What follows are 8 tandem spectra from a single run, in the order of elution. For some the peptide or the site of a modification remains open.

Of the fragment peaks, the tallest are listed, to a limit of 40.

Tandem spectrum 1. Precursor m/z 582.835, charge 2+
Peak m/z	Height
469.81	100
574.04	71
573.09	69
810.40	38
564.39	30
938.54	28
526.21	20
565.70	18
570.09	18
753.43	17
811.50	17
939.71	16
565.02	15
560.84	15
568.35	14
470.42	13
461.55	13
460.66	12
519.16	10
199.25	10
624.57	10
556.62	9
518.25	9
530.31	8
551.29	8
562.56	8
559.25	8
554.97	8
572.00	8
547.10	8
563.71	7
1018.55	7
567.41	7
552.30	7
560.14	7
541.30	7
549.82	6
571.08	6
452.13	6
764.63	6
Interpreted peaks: y4 = 624.57, y5 = 753.43, y6 = 810.40, y7 = 938.54, y7^2 = 469.81, y8^2 = 526.21, b5 = 541.30, b8 = 1018.55, a2 = 199.25, precursor-18^2 = 574.04, y6+i = 811.50, y7+i = 939.71
Best candidate: LIKGEK(cam)YEK (uncertain, 50%) / LIKGEKYE(cam)K (outside chance, 15%) / LIKGE(cam)KYEK (outside chance, 5%)
Too few site-determining ions to place the modification firmly.

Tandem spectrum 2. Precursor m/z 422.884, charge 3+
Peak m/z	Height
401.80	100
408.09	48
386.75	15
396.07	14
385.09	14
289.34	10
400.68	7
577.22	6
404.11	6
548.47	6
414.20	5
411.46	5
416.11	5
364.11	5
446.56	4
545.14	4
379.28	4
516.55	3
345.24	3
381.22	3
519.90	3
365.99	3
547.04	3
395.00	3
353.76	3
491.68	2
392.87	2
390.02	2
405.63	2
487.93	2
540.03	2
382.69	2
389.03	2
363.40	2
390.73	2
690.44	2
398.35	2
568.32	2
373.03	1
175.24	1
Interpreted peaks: y4^2 = 289.34, y5^2 = 353.76, y8^2 = 548.47, y9^3 = 385.09, b4-17 = 416.11
Best candidate: (cam)-GGNM(ox)KEVFRR (uncertain, 50%) / GGNM(ox)K(cam)EVFRR (outside chance, 5%)
Too few site-determining ions to place the modification firmly.

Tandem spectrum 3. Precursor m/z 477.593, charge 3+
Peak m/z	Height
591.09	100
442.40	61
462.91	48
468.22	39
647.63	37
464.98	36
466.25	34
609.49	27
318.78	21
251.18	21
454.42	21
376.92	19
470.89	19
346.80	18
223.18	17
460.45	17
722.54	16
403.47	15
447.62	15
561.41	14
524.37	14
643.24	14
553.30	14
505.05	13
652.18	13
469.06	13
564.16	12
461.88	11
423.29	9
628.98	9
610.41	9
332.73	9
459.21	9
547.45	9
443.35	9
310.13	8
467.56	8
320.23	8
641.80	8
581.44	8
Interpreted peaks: y2 = 310.13, y3 = 423.29, y5 = 609.49, y6 = 722.54, y7^2 = 454.42, y9^2 = 547.45, y10^2 = 591.09, y11^2 = 647.63, b2 = 251.18, b5 = 524.37, b9^2 = 505.05, b10^2 = 561.41, b11^2 = 643.24, b3-18 = 320.23, a2 = 223.18, y5+i = 610.41
Best candidate: HISGEK(cam)LGELYK (uncertain, 55%) / HISGE(cam)KLGELYK (outside chance, 10%) / HISGEKLGE(cam)LYK (outside chance, 5%)
Too few site-determining ions to place the modification firmly.

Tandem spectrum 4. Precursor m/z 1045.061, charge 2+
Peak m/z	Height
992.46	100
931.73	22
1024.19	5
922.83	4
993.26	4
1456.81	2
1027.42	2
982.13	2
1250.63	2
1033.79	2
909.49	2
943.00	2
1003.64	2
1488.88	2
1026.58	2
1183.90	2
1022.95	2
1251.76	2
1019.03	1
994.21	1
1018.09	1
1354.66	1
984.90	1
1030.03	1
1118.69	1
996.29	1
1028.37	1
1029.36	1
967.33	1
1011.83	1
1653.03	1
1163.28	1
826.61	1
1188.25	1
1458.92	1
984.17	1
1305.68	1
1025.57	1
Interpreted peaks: y16^2 = 931.73
Best candidate: VQPIYGGTNEIM(cam)KELIAR (outside chance, 15%) / VQPIYGGTNEIMK(cam)ELIAR (outside chance, 10%) / VQPIYGGTNE(cam)IMKELIAR (outside chance, 5%) / VQPIYGGTNEIMKE(cam)LIAR (outside chance, 5%)
Too few site-determining ions to place the modification firmly.

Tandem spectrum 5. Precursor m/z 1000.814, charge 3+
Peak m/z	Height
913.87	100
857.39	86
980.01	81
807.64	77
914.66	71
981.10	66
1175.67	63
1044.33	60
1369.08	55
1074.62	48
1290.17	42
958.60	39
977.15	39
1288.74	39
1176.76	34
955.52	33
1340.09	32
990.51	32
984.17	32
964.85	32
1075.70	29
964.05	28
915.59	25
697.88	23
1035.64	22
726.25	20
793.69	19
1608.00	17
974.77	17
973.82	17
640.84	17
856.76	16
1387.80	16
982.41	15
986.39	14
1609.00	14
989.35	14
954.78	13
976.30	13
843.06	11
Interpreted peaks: y10 = 1074.62, y11 = 1175.67, y12 = 1288.74, y13 = 1387.80, y15 = 1608.00, b10^2 = 640.84, b12^2 = 726.25, b13^2 = 807.64, b14^2 = 856.76, b15^2 = 913.87, b16^2 = 964.05, b17^2 = 1044.33, y10+i = 1075.70, y11+i = 1176.76, y15+i = 1609.00
Best candidate: AGHPFM(ox)WNEH(cam)LGYVLTC(cam)PSNLGTGLR (outside chance, 15%) / AGH(cam)PFM(ox)WNEHLGYVLTC(cam)PSNLGTGLR (outside chance, 10%) / (cam)-AGHPFM(ox)WNEHLGYVLTC(cam)PSNLGTGLR (outside chance, 5%) / AGHPFM(ox)WNE(cam)HLGYVLTC(cam)PSNLGTGLR (outside chance, 5%)
Too few site-determining ions to place the modification firmly.

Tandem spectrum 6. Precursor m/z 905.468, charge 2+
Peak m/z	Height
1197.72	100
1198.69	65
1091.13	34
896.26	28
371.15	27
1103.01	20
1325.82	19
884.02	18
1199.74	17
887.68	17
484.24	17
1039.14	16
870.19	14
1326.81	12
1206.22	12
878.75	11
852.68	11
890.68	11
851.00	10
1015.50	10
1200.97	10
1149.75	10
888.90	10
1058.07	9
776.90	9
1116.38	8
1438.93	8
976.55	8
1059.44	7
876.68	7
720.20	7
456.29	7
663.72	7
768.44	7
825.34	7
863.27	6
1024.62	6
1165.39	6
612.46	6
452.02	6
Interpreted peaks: no assignments
Best candidate: no confident match

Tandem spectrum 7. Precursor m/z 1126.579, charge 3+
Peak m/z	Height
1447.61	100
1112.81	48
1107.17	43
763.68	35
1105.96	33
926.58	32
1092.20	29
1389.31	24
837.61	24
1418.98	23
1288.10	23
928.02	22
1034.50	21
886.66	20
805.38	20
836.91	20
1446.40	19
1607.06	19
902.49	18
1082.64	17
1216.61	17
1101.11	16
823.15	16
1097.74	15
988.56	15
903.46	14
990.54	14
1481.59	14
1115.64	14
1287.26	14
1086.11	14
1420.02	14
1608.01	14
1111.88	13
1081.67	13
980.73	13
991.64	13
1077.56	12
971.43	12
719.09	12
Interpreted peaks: y14 = 1418.98, y16 = 1607.06, y21^2 = 1081.67, y25^2 = 1287.26, b7 = 805.38, b9 = 990.54, b11 = 1216.61, b14^2 = 763.68, b15^2 = 836.91, b16^2 = 886.66, b18^2 = 980.73, b17-18^2 = 928.02, b26^3 or y18^2 = 926.58, y14+i = 1420.02, y16+i = 1608.01
Best candidate: NFTGRNDANPETHAFVTSPEIVTALAIAGTLK plus a sodium ion in place of a proton (+21.982 Da), site not determined (uncertain, 40%)

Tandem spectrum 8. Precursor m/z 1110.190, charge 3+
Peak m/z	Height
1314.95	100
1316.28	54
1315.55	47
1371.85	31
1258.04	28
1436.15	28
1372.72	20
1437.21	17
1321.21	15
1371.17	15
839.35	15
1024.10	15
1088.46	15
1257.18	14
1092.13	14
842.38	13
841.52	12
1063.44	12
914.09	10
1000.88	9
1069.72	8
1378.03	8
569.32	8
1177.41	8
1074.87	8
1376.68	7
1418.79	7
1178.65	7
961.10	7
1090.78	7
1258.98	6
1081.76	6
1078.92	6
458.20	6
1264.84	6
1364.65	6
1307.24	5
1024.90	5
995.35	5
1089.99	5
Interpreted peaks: y11 = 1264.84, y15^2 = 839.35, y21^2 = 1177.41, y22^2 = 1257.18, y23^2 = 1314.95, y24^2 = 1371.17, y25^2 = 1436.15, b4 = 458.20, b5-18 = 569.32, b11-18 = 1315.55
Best candidate: EEAQEIDC(cam)NDEAVFQAVDFSLKQFNPGVK selected as M+1 (probable, 90%)
Formula: C145H219N37O51S
Share of listed intensity explained: 40%

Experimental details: Derived from Mus musculus. Proteomic study of mouse soleus muscle under altered gravity (spaceflight, hypergravity and hindlimb unloading) to find gravity-responsive proteins linked to muscle and bone loss. Muscles from male C57BL/6J mice were analysed against matched controls, and soluble and insoluble protein fractions appear to have been measured separately. Peptides were generated by digestion with trypsin. Tandem mass spectra were obtained on LTQ Orbitrap Elite by means of CID fragmentation. Fragments were measured at unit resolution, so match them within 0.5 m/z.